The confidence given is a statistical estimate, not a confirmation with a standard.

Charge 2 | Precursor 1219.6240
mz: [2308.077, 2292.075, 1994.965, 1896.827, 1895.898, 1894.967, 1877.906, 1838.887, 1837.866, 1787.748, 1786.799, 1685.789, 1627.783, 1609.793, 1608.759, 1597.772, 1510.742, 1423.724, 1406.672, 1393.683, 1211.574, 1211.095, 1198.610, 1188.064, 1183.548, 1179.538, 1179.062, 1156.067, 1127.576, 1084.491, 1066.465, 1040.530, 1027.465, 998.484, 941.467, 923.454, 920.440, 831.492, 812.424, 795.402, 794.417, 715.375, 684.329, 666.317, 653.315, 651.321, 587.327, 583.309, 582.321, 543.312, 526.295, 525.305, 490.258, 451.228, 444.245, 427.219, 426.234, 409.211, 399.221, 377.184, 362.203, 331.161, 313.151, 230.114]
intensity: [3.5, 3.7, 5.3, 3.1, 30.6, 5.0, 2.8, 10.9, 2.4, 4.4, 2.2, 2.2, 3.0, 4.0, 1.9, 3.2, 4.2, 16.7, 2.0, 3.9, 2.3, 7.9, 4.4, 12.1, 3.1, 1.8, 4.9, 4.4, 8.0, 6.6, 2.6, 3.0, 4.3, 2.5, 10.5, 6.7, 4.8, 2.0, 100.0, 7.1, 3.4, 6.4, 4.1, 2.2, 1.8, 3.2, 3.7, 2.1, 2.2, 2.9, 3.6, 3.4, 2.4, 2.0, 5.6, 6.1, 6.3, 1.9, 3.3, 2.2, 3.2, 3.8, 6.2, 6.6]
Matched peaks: b2 at 230.114, b3-H2O at 313.151, b3 at 331.161, y3 at 362.203, b4-H2O at 426.234, b4-NH3 at 427.219, b4 at 444.245, internal-PPQQ at 451.228, y4 at 490.258, b5-H2O at 525.305, b5-NH3 at 526.295, b5 at 543.312, b6-H2O at 582.321, b6-NH3 at 583.309, internal-PPQQTN at 666.317, y6 at 715.375, y7-H2O at 794.417, y7-NH3 at 795.402, y7 at 812.424, y8-H2O at 923.454, y8 at 941.467, b11-NH3 at 998.484, y9 at 1040.530, y10 at 1127.576, y11 at 1198.610, prec-NH3^2+ at 1211.095, y13-NH3 at 1406.672, y13 at 1423.724, y14 at 1510.742, y15 at 1597.772, b17-H2O at 1608.759, b17-NH3 at 1609.793, y18 at 1838.887, y19-H2O at 1877.906, y19 at 1895.898, y20 at 1994.965, b23 at 2292.075
Best match: QTTIVGPGSSSPQASVEPPQQTNK
Confidence: 0.90
Not ruled out: none found
Share of listed intensity explained: 75%
Bond coverage: 17 of 23
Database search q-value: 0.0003
Measured neutral mass: 2437.233 Da

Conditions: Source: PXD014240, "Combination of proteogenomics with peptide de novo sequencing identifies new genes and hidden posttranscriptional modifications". Material from Sordaria macrospora was analysed. Recorded for this sample: strain: R19027 (wild type); genotype: wild type; genome: PRJNA391581; material: mycelium; time: 7 days; medium: BMM liquid medium; method: trypsin digestion, pH 8. Peptides were generated by digestion with trypsin.